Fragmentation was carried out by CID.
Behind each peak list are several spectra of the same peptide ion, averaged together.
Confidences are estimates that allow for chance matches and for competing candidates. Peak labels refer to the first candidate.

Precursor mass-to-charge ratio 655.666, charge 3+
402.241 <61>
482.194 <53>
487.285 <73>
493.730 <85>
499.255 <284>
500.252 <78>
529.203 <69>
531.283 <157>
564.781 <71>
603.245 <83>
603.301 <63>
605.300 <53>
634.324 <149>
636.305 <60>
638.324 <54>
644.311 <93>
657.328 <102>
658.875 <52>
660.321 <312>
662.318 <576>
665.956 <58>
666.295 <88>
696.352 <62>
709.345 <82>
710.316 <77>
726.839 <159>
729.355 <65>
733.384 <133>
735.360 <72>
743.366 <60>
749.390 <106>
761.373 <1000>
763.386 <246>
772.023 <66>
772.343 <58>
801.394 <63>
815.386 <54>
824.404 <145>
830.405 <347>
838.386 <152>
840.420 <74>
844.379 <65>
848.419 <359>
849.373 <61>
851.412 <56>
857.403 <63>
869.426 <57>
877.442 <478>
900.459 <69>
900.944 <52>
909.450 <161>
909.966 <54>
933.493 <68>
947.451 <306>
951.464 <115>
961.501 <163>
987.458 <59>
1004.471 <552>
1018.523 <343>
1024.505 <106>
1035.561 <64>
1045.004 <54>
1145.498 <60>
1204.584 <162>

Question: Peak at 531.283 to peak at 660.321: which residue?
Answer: A residue mass of 129.043, that of glutamate (E), matches the observed gap of 129.038.

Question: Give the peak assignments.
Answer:
- y3 +QVR, 402.241
- y4 +E, 531.283
- y5 +E, 660.321
- y7 +WT, 947.451
- y8 +G, 1004.471
- b4, 499.255
- b5 +Y, 662.318
- b6 +V, 761.373
- b7 +S, 848.419
- b8 +L, 961.501
- b9 +G, 1018.523
- b10 +W, 1204.584
- y8-17, 987.458
- y8-18^2, 493.730
- b5-18, 644.311
- b6-18, 743.366
- b7-18, 830.405
- b12-17^2, 709.345
- a5, 634.324
- a6, 733.384
- a8, 933.493
- b4 iso1, 500.252

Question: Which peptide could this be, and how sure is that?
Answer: RVENYVSLGWTEEQVR 0.99

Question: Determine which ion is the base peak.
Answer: At m/z 761.373 the ion is b6, which denotes the first 6 residues (RVENYV), charge 1+.